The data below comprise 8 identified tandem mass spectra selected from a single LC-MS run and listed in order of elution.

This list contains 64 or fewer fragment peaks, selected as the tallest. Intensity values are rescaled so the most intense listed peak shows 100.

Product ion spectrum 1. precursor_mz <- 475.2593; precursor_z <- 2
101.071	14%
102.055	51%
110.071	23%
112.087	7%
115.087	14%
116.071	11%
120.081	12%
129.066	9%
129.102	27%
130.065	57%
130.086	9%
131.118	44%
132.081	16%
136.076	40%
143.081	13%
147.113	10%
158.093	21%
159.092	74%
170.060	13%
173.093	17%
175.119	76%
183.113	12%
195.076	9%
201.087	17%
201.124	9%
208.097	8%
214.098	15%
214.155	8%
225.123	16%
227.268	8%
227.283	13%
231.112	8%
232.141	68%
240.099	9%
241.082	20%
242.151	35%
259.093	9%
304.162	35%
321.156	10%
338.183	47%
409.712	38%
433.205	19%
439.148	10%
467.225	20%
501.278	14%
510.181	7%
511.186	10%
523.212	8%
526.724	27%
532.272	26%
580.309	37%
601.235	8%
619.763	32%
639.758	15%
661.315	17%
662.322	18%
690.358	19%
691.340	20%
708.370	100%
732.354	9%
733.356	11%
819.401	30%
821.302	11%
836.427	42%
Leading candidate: IQQLEYR - very strong, 99%
Annotated peaks:
101.071	14% [Q immonium]
102.055	51% [E immonium]
110.071	23% [unknown]
112.087	7% [R-17 immonium]
115.087	14% [unknown]
116.071	11% [unknown]
120.081	12% [unknown]
129.066	9% [unknown]
129.102	27% [unknown]
130.065	57% [unknown]
130.086	9% [unknown]
131.118	44% [unknown]
132.081	16% [unknown]
136.076	40% [Y immonium]
143.081	13% [unknown]
147.113	10% [unknown]
158.093	21% [y1-17]
159.092	74% [unknown]
170.060	13% [unknown]
173.093	17% [unknown]
175.119	76% [y1]
183.113	12% [unknown]
195.076	9% [unknown]
201.087	17% [unknown]
201.124	9% [unknown]
208.097	8% [unknown]
214.098	15% [unknown]
214.155	8% [a2]
225.123	16% [b2-17]
227.268	8% [unknown]
227.283	13% [unknown]
231.112	8% [unknown]
232.141	68% [unknown]
240.099	9% [unknown]
241.082	20% [unknown]
242.151	35% [b2]
259.093	9% [unknown]
304.162	35% [unknown]
321.156	10% [y2-17]
338.183	47% [y2]
409.712	38% [y6-18^2]
433.205	19% [unknown]
439.148	10% [unknown]
467.225	20% [y3]
501.278	14% [unknown]
510.181	7% [unknown]
511.186	10% [unknown]
523.212	8% [unknown]
526.724	27% [unknown]
532.272	26% [unknown]
580.309	37% [y4]
601.235	8% [unknown]
619.763	32% [unknown]
639.758	15% [unknown]
661.315	17% [unknown]
662.322	18% [unknown]
690.358	19% [y5-18]
691.340	20% [y5-17]
708.370	100% [y5]
732.354	9% [unknown]
733.356	11% [unknown]
819.401	30% [y6-17]
821.302	11% [unknown]
836.427	42% [y6]
Likely co-fragmented peptide: EEESAAAAEVEER (3+), giving 259.09 is b2, 304.16 is y2, 433.21 is y3, 532.27 is y4, 661.32 is y5, 732.35 is y6

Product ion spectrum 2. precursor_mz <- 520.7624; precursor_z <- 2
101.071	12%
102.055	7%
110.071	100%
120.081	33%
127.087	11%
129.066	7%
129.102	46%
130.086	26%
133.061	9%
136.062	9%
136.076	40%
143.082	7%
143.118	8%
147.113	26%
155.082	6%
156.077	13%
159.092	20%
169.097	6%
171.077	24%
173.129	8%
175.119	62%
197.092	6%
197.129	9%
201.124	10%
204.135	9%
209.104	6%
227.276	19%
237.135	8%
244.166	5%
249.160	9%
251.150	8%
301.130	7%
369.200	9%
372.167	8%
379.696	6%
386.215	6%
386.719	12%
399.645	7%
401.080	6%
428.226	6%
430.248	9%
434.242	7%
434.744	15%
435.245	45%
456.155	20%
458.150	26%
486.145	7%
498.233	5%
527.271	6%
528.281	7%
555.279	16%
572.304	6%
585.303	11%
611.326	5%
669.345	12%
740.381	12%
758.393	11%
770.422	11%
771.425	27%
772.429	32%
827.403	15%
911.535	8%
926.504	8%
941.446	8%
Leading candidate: VNGNAGSFFK - strong, 90%
Annotated peaks:
101.071	12% [unknown]
102.055	7% [unknown]
110.071	100% [unknown]
120.081	33% [F immonium]
127.087	11% [unknown]
129.066	7% [unknown]
129.102	46% [y1-18]
130.086	26% [y1-17]
133.061	9% [unknown]
136.062	9% [unknown]
136.076	40% [unknown]
143.082	7% [unknown]
143.118	8% [unknown]
147.113	26% [y1]
155.082	6% [unknown]
156.077	13% [unknown]
159.092	20% [unknown]
169.097	6% [unknown]
171.077	24% [unknown]
173.129	8% [unknown]
175.119	62% [unknown]
197.092	6% [b2-17]
197.129	9% [unknown]
201.124	10% [unknown]
204.135	9% [unknown]
209.104	6% [unknown]
227.276	19% [unknown]
237.135	8% [unknown]
244.166	5% [unknown]
249.160	9% [unknown]
251.150	8% [unknown]
301.130	7% [unknown]
369.200	9% [unknown]
372.167	8% [unknown]
379.696	6% [unknown]
386.215	6% [unknown]
386.719	12% [unknown]
399.645	7% [unknown]
401.080	6% [unknown]
428.226	6% [unknown]
430.248	9% [unknown]
434.242	7% [unknown]
434.744	15% [unknown]
435.245	45% [unknown]
456.155	20% [unknown]
458.150	26% [unknown]
486.145	7% [unknown]
498.233	5% [unknown]
527.271	6% [unknown]
528.281	7% [y4]
555.279	16% [unknown]
572.304	6% [unknown]
585.303	11% [y5]
611.326	5% [unknown]
669.345	12% [unknown]
740.381	12% [unknown]
758.393	11% [unknown]
770.422	11% [unknown]
771.425	27% [unknown]
772.429	32% [unknown]
827.403	15% [y8]
911.535	8% [unknown]
926.504	8% [unknown]
941.446	8% [y9]

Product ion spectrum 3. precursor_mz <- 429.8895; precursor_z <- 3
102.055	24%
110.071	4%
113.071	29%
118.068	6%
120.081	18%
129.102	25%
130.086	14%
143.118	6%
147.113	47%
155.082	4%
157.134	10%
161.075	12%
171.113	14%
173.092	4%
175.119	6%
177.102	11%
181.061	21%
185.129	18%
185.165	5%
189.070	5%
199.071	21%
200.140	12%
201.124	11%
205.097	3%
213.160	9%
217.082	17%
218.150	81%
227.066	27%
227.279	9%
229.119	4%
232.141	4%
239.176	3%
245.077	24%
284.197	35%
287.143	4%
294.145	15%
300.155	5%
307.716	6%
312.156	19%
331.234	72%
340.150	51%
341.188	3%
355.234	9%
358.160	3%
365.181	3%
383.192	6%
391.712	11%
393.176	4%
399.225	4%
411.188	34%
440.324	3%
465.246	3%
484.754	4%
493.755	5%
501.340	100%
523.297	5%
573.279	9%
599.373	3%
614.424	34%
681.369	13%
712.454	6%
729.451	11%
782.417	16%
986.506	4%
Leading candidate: GMLGFTGTYKGR - strong, 90%
Annotated peaks:
102.055	24% [unknown]
110.071	4% [unknown]
113.071	29% [unknown]
118.068	6% [unknown]
120.081	18% [F immonium]
129.102	25% [unknown]
130.086	14% [unknown]
143.118	6% [unknown]
147.113	47% [unknown]
155.082	4% [unknown]
157.134	10% [unknown]
161.075	12% [a2]
171.113	14% [unknown]
173.092	4% [unknown]
175.119	6% [y1]
177.102	11% [unknown]
181.061	21% [unknown]
185.129	18% [unknown]
185.165	5% [unknown]
189.070	5% [b2]
199.071	21% [unknown]
200.140	12% [unknown]
201.124	11% [unknown]
205.097	3% [unknown]
213.160	9% [unknown]
217.082	17% [unknown]
218.150	81% [unknown]
227.066	27% [unknown]
227.279	9% [unknown]
229.119	4% [unknown]
232.141	4% [y2]
239.176	3% [unknown]
245.077	24% [unknown]
284.197	35% [unknown]
287.143	4% [unknown]
294.145	15% [unknown]
300.155	5% [unknown]
307.716	6% [unknown]
312.156	19% [unknown]
331.234	72% [unknown]
340.150	51% [unknown]
341.188	3% [y6^2]
355.234	9% [unknown]
358.160	3% [unknown]
365.181	3% [unknown]
383.192	6% [unknown]
391.712	11% [y7^2]
393.176	4% [unknown]
399.225	4% [unknown]
411.188	34% [unknown]
440.324	3% [unknown]
465.246	3% [y8^2]
484.754	4% [y9-18^2]
493.755	5% [y9^2]
501.340	100% [unknown]
523.297	5% [y4]
573.279	9% [unknown]
599.373	3% [unknown]
614.424	34% [unknown]
681.369	13% [y6]
712.454	6% [unknown]
729.451	11% [unknown]
782.417	16% [y7]
986.506	4% [y9]
Likely co-fragmented peptide: EDLAVLAK (2+), giving 147.11 is y1, 218.15 is y2, 245.08 is b2, 331.23 is y3, 358.16 is b3, 501.34 is y5, 614.42 is y6, 729.45 is y7

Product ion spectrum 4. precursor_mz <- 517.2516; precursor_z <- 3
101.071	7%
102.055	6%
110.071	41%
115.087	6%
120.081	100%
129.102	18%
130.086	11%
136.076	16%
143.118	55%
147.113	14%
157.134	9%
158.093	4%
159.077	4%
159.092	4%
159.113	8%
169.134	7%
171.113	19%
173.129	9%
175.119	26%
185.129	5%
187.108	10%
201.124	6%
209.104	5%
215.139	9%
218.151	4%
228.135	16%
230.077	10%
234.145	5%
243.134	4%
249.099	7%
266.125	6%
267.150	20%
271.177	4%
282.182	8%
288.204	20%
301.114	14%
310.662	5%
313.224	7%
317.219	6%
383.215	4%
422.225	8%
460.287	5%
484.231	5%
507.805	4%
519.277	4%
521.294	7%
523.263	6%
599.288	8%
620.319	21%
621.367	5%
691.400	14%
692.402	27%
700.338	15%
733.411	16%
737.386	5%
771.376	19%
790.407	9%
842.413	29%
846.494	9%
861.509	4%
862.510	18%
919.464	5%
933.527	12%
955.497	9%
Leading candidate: FFNDALAATSEHAR - very strong, 99%
Annotated peaks:
101.071	7% [unknown]
102.055	6% [E immonium]
110.071	41% [H immonium]
115.087	6% [unknown]
120.081	100% [F immonium]
129.102	18% [unknown]
130.086	11% [unknown]
136.076	16% [unknown]
143.118	55% [unknown]
147.113	14% [unknown]
157.134	9% [unknown]
158.093	4% [y1-17]
159.077	4% [unknown]
159.092	4% [unknown]
159.113	8% [unknown]
169.134	7% [unknown]
171.113	19% [unknown]
173.129	9% [unknown]
175.119	26% [y1]
185.129	5% [unknown]
187.108	10% [unknown]
201.124	6% [unknown]
209.104	5% [unknown]
215.139	9% [unknown]
218.151	4% [unknown]
228.135	16% [unknown]
230.077	10% [unknown]
234.145	5% [unknown]
243.134	4% [unknown]
249.099	7% [unknown]
266.125	6% [unknown]
267.150	20% [a2]
271.177	4% [unknown]
282.182	8% [unknown]
288.204	20% [unknown]
301.114	14% [int NDA]
310.662	5% [unknown]
313.224	7% [unknown]
317.219	6% [unknown]
383.215	4% [y3]
422.225	8% [unknown]
460.287	5% [unknown]
484.231	5% [unknown]
507.805	4% [unknown]
519.277	4% [unknown]
521.294	7% [unknown]
523.263	6% [unknown]
599.288	8% [y5]
620.319	21% [unknown]
621.367	5% [unknown]
691.400	14% [unknown]
692.402	27% [unknown]
700.338	15% [y6]
733.411	16% [unknown]
737.386	5% [unknown]
771.376	19% [y7]
790.407	9% [unknown]
842.413	29% [y8]
846.494	9% [unknown]
861.509	4% [unknown]
862.510	18% [unknown]
919.464	5% [unknown]
933.527	12% [unknown]
955.497	9% [y9]
Likely co-fragmented peptide: VSLITSDGIK (2+), giving 147.11 is y1, 187.11 is b2, 317.22 is y3, 519.28 is y5, 733.41 is y7, 846.49 is y8, 933.53 is y9

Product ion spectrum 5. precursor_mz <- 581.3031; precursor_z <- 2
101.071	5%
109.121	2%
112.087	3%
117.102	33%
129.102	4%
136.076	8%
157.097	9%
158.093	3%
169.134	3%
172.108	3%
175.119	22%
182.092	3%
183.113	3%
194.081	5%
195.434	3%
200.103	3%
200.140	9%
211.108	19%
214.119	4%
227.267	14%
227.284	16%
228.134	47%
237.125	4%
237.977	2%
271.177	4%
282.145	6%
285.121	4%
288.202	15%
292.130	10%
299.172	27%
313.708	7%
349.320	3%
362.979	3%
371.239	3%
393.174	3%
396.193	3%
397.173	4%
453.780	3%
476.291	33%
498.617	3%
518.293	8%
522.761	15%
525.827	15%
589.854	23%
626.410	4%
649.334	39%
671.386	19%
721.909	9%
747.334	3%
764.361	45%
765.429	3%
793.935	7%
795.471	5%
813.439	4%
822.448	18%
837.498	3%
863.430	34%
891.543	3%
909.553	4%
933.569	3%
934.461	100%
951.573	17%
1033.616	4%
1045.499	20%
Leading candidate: VQAVDMTELR - very strong, 99%
Annotated peaks:
101.071	5% [Q immonium]
109.121	2% [unknown]
112.087	3% [R-17 immonium]
117.102	33% [unknown]
129.102	4% [unknown]
136.076	8% [unknown]
157.097	9% [unknown]
158.093	3% [y1-17]
169.134	3% [unknown]
172.108	3% [int QA-28]
175.119	22% [y1]
182.092	3% [unknown]
183.113	3% [unknown]
194.081	5% [unknown]
195.434	3% [unknown]
200.103	3% [int QA]
200.140	9% [a2]
211.108	19% [b2-17]
214.119	4% [unknown]
227.267	14% [unknown]
227.284	16% [unknown]
228.134	47% [b2]
237.125	4% [unknown]
237.977	2% [unknown]
271.177	4% [a3]
282.145	6% [b3-17]
285.121	4% [unknown]
288.202	15% [y2]
292.130	10% [unknown]
299.172	27% [b3]
313.708	7% [unknown]
349.320	3% [unknown]
362.979	3% [unknown]
371.239	3% [unknown]
393.174	3% [unknown]
396.193	3% [unknown]
397.173	4% [unknown]
453.780	3% [unknown]
476.291	33% [unknown]
498.617	3% [unknown]
518.293	8% [y4]
522.761	15% [y9-18^2]
525.827	15% [unknown]
589.854	23% [unknown]
626.410	4% [unknown]
649.334	39% [y5]
671.386	19% [unknown]
721.909	9% [unknown]
747.334	3% [y6-17]
764.361	45% [y6]
765.429	3% [unknown]
793.935	7% [unknown]
795.471	5% [unknown]
813.439	4% [unknown]
822.448	18% [unknown]
837.498	3% [unknown]
863.430	34% [y7]
891.543	3% [unknown]
909.553	4% [unknown]
933.569	3% [unknown]
934.461	100% [y8]
951.573	17% [unknown]
1033.616	4% [unknown]
1045.499	20% [y9-17]
Likely co-fragmented peptide: VGGSTYQVPVEVRPVR (3+), giving 157.10 is b2, 214.12 is b3, 371.24 is y3, 626.41 is y5, 951.57 is y8

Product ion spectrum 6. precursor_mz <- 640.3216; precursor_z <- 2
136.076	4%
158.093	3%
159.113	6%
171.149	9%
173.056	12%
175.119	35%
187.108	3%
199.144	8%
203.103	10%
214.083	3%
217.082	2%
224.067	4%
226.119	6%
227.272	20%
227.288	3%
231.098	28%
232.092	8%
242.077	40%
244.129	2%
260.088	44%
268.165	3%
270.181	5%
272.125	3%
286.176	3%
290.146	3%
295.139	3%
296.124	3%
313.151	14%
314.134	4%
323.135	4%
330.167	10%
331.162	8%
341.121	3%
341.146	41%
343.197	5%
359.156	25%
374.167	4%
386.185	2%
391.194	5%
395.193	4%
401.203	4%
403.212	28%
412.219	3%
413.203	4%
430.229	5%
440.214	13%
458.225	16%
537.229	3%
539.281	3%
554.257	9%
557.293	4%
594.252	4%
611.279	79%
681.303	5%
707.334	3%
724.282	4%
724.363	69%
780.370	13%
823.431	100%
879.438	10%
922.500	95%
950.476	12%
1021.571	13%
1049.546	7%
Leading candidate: TEVAVVYDPMR - very strong, 99%
Annotated peaks:
136.076	4% [Y immonium]
158.093	3% [y1-17]
159.113	6% [unknown]
171.149	9% [unknown]
173.056	12% [unknown]
175.119	35% [y1]
187.108	3% [unknown]
199.144	8% [unknown]
203.103	10% [a2]
214.083	3% [unknown]
217.082	2% [unknown]
224.067	4% [unknown]
226.119	6% [unknown]
227.272	20% [unknown]
227.288	3% [unknown]
231.098	28% [b2]
232.092	8% [unknown]
242.077	40% [unknown]
244.129	2% [unknown]
260.088	44% [unknown]
268.165	3% [unknown]
270.181	5% [unknown]
272.125	3% [unknown]
286.176	3% [unknown]
290.146	3% [unknown]
295.139	3% [unknown]
296.124	3% [unknown]
313.151	14% [unknown]
314.134	4% [unknown]
323.135	4% [unknown]
330.167	10% [b3]
331.162	8% [unknown]
341.121	3% [unknown]
341.146	41% [unknown]
343.197	5% [unknown]
359.156	25% [unknown]
374.167	4% [unknown]
386.185	2% [y3-17]
391.194	5% [unknown]
395.193	4% [unknown]
401.203	4% [b4]
403.212	28% [y3]
412.219	3% [unknown]
413.203	4% [unknown]
430.229	5% [unknown]
440.214	13% [unknown]
458.225	16% [unknown]
537.229	3% [unknown]
539.281	3% [unknown]
554.257	9% [unknown]
557.293	4% [unknown]
594.252	4% [unknown]
611.279	79% [unknown]
681.303	5% [y5]
707.334	3% [unknown]
724.282	4% [unknown]
724.363	69% [unknown]
780.370	13% [y6]
823.431	100% [unknown]
879.438	10% [y7]
922.500	95% [unknown]
950.476	12% [y8]
1021.571	13% [unknown]
1049.546	7% [y9]
Likely co-fragmented peptide: DGSVVVLGYTDR (2+), giving 173.06 is b2, 260.09 is b3, 290.15 is y2, 359.16 is b4, 391.19 is y3, 458.23 is b5, 554.26 is y4, 557.29 is b6, 611.28 is y5, 724.36 is y6, 823.43 is y7, 922.50 is y8, 1021.57 is y9

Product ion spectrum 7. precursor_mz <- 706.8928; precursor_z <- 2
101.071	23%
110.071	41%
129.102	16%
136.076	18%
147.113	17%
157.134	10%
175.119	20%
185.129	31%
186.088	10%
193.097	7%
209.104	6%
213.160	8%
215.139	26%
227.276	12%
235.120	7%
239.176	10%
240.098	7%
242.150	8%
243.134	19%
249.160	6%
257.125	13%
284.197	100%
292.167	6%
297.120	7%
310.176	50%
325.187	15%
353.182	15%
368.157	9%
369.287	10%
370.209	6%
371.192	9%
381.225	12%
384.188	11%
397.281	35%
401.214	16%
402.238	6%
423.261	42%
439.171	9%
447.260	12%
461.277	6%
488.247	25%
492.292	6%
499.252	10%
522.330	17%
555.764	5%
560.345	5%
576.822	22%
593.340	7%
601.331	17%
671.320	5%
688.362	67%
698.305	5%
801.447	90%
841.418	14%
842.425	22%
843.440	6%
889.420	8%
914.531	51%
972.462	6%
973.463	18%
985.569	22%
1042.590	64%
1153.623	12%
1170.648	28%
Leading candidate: LEQGAILSLSPER - very strong, 99%
Annotated peaks:
101.071	23% [Q immonium]
110.071	41% [unknown]
129.102	16% [unknown]
136.076	18% [unknown]
147.113	17% [unknown]
157.134	10% [int AI-28]
175.119	20% [y1]
185.129	31% [int AI]
186.088	10% [int QG]
193.097	7% [unknown]
209.104	6% [unknown]
213.160	8% [unknown]
215.139	26% [a2]
227.276	12% [unknown]
235.120	7% [unknown]
239.176	10% [unknown]
240.098	7% [unknown]
242.150	8% [int GAI]
243.134	19% [b2]
249.160	6% [unknown]
257.125	13% [int QGA]
284.197	100% [unknown]
292.167	6% [unknown]
297.120	7% [unknown]
310.176	50% [unknown]
325.187	15% [unknown]
353.182	15% [b3-18]
368.157	9% [unknown]
369.287	10% [unknown]
370.209	6% [int QGAI]
371.192	9% [b3]
381.225	12% [unknown]
384.188	11% [y3-17]
397.281	35% [unknown]
401.214	16% [y3]
402.238	6% [unknown]
423.261	42% [unknown]
439.171	9% [unknown]
447.260	12% [unknown]
461.277	6% [unknown]
488.247	25% [y4]
492.292	6% [unknown]
499.252	10% [b5]
522.330	17% [unknown]
555.764	5% [unknown]
560.345	5% [unknown]
576.822	22% [y11-18^2]
593.340	7% [unknown]
601.331	17% [y5]
671.320	5% [unknown]
688.362	67% [y6]
698.305	5% [unknown]
801.447	90% [y7]
841.418	14% [unknown]
842.425	22% [unknown]
843.440	6% [unknown]
889.420	8% [unknown]
914.531	51% [y8]
972.462	6% [unknown]
973.463	18% [unknown]
985.569	22% [y9]
1042.590	64% [y10]
1153.623	12% [y11-17]
1170.648	28% [y11]

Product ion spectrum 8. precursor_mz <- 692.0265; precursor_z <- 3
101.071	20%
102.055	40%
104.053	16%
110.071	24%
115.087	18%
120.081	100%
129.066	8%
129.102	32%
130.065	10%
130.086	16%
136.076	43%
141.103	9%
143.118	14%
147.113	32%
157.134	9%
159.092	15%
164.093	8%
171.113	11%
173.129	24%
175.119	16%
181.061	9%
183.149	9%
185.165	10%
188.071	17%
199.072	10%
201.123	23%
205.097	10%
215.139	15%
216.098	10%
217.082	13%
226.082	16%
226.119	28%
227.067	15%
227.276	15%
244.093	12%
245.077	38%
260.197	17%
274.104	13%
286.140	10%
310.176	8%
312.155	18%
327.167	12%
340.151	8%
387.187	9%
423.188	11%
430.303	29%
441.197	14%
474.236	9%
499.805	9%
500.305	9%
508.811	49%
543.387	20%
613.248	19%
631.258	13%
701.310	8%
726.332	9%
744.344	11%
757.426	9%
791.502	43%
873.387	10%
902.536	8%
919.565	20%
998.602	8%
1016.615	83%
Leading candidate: EDITDGLENAPQTFIGLLK - very strong, 99%
Annotated peaks:
101.071	20% [Q immonium]
102.055	40% [a1]
104.053	16% [unknown]
110.071	24% [unknown]
115.087	18% [unknown]
120.081	100% [F immonium]
129.066	8% [unknown]
129.102	32% [y1-18]
130.065	10% [unknown]
130.086	16% [y1-17]
136.076	43% [unknown]
141.103	9% [unknown]
143.118	14% [int GL-28]
147.113	32% [y1]
157.134	9% [unknown]
159.092	15% [unknown]
164.093	8% [unknown]
171.113	11% [int GL]
173.129	24% [unknown]
175.119	16% [unknown]
181.061	9% [unknown]
183.149	9% [unknown]
185.165	10% [unknown]
188.071	17% [unknown]
199.072	10% [unknown]
201.123	23% [unknown]
205.097	10% [unknown]
215.139	15% [int IT]
216.098	10% [int EN-28]
217.082	13% [a2]
226.082	16% [int EN-18]
226.119	28% [int PQ]
227.067	15% [b2-18]
227.276	15% [unknown]
244.093	12% [int EN]
245.077	38% [b2]
260.197	17% [y2]
274.104	13% [int TDG]
286.140	10% [int DGL]
310.176	8% [unknown]
312.155	18% [unknown]
327.167	12% [int PQT]
340.151	8% [b3-18]
387.187	9% [int ITDG]
423.188	11% [unknown]
430.303	29% [y4]
441.197	14% [b4-18]
474.236	9% [int PQTF]
499.805	9% [y9-18^2]
500.305	9% [y9-18^2 iso1]
508.811	49% [y9^2]
543.387	20% [y5]
613.248	19% [b6-18]
631.258	13% [b6]
701.310	8% [unknown]
726.332	9% [b7-18]
744.344	11% [b7]
757.426	9% [unknown]
791.502	43% [y7]
873.387	10% [b8]
902.536	8% [y8-17]
919.565	20% [y8]
998.602	8% [y9-18]
1016.615	83% [y9]

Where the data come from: Proteolytic enzyme: trypsin. Fragmented by HCD.